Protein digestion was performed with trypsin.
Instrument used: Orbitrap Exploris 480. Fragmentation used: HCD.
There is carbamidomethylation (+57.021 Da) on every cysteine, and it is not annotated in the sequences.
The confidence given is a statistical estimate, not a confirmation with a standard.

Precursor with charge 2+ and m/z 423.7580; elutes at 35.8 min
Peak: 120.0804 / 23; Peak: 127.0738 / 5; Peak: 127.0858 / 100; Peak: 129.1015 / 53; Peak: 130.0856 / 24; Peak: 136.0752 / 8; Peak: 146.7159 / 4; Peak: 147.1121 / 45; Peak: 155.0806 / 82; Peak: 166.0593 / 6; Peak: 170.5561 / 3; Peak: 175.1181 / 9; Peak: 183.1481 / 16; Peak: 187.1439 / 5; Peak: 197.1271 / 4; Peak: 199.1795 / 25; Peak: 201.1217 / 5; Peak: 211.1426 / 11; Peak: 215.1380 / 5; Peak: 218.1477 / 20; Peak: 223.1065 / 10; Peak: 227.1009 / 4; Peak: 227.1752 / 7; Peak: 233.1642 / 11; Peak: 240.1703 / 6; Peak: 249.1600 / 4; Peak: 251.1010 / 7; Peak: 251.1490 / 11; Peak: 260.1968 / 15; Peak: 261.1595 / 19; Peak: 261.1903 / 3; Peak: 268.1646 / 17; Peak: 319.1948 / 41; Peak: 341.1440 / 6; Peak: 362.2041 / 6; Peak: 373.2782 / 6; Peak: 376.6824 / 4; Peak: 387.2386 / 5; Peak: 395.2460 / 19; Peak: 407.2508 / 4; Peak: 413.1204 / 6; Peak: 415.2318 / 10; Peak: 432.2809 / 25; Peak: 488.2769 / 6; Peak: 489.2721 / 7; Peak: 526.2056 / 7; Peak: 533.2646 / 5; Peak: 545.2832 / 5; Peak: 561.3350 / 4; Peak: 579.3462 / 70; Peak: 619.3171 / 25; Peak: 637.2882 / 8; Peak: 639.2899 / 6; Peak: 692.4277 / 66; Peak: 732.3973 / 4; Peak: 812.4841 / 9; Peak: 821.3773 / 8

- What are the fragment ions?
  127.0858 is a2, 155.0806 is b2, 579.3462 is y5, 692.4277 is y6, 129.1015 is y1-H2O, 147.1121 is y1, 319.1948 is y3, 432.2809 is y4, 130.0856 is y1-NH3, 120.0804 is F immonium, 218.1477 is y2, 395.2460 is y7++, 261.1595 is LF internal, 268.1646 is b3, 183.1481 is PL-CO internal, 233.1642 is LF-CO internal, 211.1426 is PL internal, 415.2318 is b4, 362.2041 is FIT internal, 240.1703 is a3, 201.1217 is y2-NH3, 187.1439 is IT-CO internal, 387.2386 is a4, 215.1380 is IT internal, 561.3350 is y5-H2O, 197.1271 is IT-H2O internal

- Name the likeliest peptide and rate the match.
  GPLFITAK, 99%